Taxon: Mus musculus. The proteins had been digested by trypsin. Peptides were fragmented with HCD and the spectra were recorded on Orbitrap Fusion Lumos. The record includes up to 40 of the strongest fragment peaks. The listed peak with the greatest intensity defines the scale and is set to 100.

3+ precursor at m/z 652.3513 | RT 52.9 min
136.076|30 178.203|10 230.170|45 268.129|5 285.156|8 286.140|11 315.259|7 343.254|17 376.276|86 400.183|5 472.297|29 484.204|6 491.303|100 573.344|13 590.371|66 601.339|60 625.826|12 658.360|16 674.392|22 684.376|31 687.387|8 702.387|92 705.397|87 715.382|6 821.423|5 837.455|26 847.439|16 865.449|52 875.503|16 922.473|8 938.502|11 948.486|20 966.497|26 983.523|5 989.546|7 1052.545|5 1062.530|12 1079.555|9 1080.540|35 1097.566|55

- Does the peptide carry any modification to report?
  Yes, list a TMT 6/10/11-plex tag on the N-terminus, acetylation on K8 and a TMT 6/10/11-plex tag on K12.

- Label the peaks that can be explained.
  136.076 imm Y, 230.170 whole tag, 285.156 int NK[Acetyl], 286.140 int K[Acetyl]D, 315.259 a1, 343.254 b1, 376.276 y1, 400.183 int NK[Acetyl]D, 472.297 b2, 491.303 y2, 573.344 a3, 590.371 y3, 601.339 b3, 625.826 b8 2+, 674.392 a4, 684.376 b4-H2O, 687.387 y4-H2O, 702.387 b4, 705.397 y4, 837.455 a5, 847.439 b5-H2O, 865.449 b5, 875.503 y5, 938.502 a6, 948.486 b6-H2O, 966.497 b6, 989.546 y6, 1052.545 a7, 1062.530 b7-H2O, 1080.540 b7

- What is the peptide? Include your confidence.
  1) [TMT6plex]-LEETYTNK[Acetyl]DVDK[TMT6plex] [0.90]

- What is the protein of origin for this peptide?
  Hydroxymethylglutaryl-CoA synthase, mitochondrial (Hmgcs2, P54869), residues 343 to 354.

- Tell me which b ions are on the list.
  b1, b2, b3, b4, b5, b6, b7 and b8.

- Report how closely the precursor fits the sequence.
  m/z calculated: 652.3506. Resulting error: +1.0 ppm.

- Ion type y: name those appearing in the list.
  y1, y2, y3, y4, y5 and y6.